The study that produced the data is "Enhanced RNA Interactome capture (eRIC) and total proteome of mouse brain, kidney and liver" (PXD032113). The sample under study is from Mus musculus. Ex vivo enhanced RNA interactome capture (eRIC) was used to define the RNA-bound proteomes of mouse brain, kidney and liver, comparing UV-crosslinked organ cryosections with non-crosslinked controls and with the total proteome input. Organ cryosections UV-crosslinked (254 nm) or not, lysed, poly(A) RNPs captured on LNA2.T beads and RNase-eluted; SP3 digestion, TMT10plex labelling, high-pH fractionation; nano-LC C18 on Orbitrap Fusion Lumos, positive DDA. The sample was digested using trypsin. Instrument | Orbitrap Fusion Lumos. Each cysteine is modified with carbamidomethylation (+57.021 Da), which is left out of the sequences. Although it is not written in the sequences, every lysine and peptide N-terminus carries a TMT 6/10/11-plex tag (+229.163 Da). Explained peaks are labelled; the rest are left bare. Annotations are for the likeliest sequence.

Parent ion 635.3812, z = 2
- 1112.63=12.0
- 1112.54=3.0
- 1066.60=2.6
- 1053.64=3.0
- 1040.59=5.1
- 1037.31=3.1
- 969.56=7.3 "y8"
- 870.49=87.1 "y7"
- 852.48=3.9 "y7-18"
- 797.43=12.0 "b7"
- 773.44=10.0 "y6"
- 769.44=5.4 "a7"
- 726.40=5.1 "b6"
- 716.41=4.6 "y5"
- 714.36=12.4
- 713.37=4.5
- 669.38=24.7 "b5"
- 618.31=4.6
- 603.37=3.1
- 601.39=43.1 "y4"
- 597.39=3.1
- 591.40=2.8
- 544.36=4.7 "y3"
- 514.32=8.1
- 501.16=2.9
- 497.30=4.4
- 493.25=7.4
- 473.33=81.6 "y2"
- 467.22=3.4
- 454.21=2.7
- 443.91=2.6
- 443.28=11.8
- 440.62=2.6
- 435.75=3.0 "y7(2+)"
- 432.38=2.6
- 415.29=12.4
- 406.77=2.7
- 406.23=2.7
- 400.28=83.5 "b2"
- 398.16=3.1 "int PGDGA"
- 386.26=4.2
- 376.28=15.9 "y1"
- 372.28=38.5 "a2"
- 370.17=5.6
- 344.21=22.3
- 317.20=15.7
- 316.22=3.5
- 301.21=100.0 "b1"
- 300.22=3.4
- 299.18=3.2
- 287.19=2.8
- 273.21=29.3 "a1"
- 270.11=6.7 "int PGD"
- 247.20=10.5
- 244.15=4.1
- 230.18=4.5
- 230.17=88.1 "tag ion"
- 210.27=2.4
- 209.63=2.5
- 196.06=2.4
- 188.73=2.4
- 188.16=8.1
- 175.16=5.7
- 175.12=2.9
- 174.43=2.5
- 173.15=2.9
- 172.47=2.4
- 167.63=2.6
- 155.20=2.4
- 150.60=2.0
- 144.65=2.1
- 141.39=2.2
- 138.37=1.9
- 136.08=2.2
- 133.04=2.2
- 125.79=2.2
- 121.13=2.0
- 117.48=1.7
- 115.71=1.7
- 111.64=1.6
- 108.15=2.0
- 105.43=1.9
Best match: AVPGDGAPK (secure, 99%)
Modifications: only the fixed ones
Precursor mass error: -1.2 ppm
Intensity explained: 71%
Bonds covered: 8 of 8
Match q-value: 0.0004
Taxon: Mus musculus
Measured neutral mass: 1268.748 Da